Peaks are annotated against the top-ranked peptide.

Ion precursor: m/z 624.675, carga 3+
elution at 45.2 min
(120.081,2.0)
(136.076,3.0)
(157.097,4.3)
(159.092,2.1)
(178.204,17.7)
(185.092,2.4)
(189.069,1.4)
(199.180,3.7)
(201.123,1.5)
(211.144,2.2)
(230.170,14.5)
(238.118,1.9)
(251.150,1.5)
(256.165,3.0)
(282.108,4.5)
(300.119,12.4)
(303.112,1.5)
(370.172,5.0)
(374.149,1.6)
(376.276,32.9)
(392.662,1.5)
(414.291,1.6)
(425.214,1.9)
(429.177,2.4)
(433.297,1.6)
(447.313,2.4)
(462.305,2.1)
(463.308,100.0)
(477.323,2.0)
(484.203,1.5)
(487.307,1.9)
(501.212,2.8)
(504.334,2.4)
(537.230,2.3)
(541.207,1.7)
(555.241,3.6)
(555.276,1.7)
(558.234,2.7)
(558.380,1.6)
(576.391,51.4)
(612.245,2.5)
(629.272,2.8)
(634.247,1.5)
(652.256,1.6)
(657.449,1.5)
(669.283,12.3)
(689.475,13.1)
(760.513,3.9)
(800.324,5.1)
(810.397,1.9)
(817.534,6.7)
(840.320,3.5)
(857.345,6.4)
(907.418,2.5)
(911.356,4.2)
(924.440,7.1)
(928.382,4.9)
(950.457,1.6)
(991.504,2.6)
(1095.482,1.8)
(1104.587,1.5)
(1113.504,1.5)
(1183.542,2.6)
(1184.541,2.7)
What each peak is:
376.28 → y1 +K[+229.1629]
463.31 → y2 +S
576.39 → y3 +I
689.48 → y4 +L
760.51 → y5 +A
817.53 → y6 +G
157.10 → b2 +VG
256.17 → b3 +V
555.28 → b6 +PSD
810.40 → b9 +PSA
924.44 → b10 +N
1183.54 → b13 +MGA
558.38 → y3-H2O
907.42 → b10-NH3
1095.48 → b12-NH3
185.09 → internal PS
189.07 → internal MG
201.12 → internal IS
282.11 → internal PSD-H2O
300.12 → internal PSD
303.11 → internal NMG
370.17 → internal PSAN
374.15 → internal ANMG
484.20 → internal PSDPS
501.21 → internal PSANM
555.24 → internal PSDPSA
558.23 → internal PSANMG
230.17 → cleaved tag
1184.54 → b13+i
Likeliest peptide: VGVPSDPSANMGALISK[+229.1629]
P(correct): 0.99
Modified residues: a TMT 6/10/11-plex tag on K17 | Calculated monoisotopic mass: 1871.0025 Da | Share of listed intensity explained: 72% | Backbone bonds with an ion: 11 of 16 | From protein: 2-aminomuconic semialdehyde dehydrogenase (Aldh8a1, Q8BH00) | Position in protein: 316-332 | Precursor neutral mass: 1871.003 Da | Residues whose order the peaks leave open: V1-G2, P4-D6, P7-A9

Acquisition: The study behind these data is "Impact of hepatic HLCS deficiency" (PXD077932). Sample species: Mus musculus. Sample details: run type: fraction series; material: liver; genotype: Hlcs floxed; time: 24 h fasted; tmt mix: eGFP-injected control and iCre-injected Hlcs liver knockout; fraction: 1. Enzyme: trypsin. The peptide ions were fragmented by HCD; the mass spectrometer was Orbitrap Fusion Lumos.